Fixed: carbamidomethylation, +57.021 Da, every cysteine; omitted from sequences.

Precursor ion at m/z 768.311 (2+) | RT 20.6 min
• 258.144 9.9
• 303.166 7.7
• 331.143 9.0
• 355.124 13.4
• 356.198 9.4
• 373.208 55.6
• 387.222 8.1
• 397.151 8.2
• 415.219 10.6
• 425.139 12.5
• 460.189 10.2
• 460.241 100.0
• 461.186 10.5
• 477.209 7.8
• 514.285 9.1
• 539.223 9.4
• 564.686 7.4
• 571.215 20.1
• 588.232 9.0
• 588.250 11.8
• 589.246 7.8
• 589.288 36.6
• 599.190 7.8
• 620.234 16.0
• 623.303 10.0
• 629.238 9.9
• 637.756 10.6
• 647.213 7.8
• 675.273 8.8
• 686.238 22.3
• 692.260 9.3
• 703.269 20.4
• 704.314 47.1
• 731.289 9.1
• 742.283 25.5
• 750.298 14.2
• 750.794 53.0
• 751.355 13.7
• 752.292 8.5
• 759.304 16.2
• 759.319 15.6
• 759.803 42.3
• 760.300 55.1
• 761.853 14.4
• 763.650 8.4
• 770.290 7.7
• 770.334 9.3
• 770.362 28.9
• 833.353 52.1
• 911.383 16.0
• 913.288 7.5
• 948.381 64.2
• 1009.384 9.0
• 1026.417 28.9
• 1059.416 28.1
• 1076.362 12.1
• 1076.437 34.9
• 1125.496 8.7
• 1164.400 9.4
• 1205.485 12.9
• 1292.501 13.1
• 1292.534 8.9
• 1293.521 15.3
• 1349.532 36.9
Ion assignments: y3 +PEK at 373.21; y4 +S at 460.24; y5 +E at 589.29; y6 +D at 704.31; y7 +E at 833.35; y8 +D at 948.38; y9 +Q at 1076.44; y10 +E at 1205.49; y11 +S at 1292.50; y12 +G at 1349.53; y12++ at 675.27; b3 +WGS at 331.14; b4 +E at 460.19; b5 +Q at 588.25; b6 +D at 703.27; b9 +EDE at 1076.36; y2-H2O at 258.14; y9-NH3 at 1059.42; y11-H2O++ at 637.76; b5-NH3 at 571.22; b6-NH3 at 686.24; p-H2O++ at 759.30; p-NH3++ at 759.80; p-NH3++ isotope at 760.30
Hits:
1. WGSEQDEDESPEK - secure, 99%
Mods: none
Explained intensity: 59%
Bonds covered: 10 of 12
Residues the ladder does not order: P11-K13

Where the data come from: The biological material was derived from Adineta vaga. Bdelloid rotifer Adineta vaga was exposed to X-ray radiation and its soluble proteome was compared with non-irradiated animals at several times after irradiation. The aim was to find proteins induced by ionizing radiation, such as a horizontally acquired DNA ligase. Sample details: material: whole animal soluble protein extract. Digestion was done with trypsin. Spectra from timsTOF Pro.